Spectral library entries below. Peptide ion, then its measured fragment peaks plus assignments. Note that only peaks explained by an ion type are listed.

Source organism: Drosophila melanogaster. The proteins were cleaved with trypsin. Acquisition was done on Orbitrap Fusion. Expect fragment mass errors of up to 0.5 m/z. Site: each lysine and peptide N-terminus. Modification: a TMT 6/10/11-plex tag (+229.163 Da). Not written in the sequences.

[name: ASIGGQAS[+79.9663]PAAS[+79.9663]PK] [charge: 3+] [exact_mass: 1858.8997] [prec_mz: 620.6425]
M/Z	Intensity	assignment
307.26	0.036	y4-H3PO4^2
376.49	0.058	y1
473.35	0.507	y2
474.35	0.112	y2 M+1
490.89	0.030	b9-H3PO4^2
501.46	0.028	b3
510.34	0.021	y8-H3PO4^2
523.84	0.083	y7^2
526.27	0.040	b10-H3PO4^2
558.27	0.029	b4
561.92	0.058	b11-H3PO4^2
575.69	0.150	b10^2
588.31	1.000	precursor-H3PO4^3
611.04	0.066	b11^2
640.20	0.186	y3
641.28	0.082	y3 M+1
645.26	0.109	b12-H3PO4^2
711.39	0.090	y4
712.48	0.047	y4 M+1
814.51	0.092	b7
815.49	0.024	b7 M+1
883.50	0.131	b8-H3PO4
884.46	0.057	b8-H3PO4 M+1
981.48	0.026	b8
Confidence: high, 99%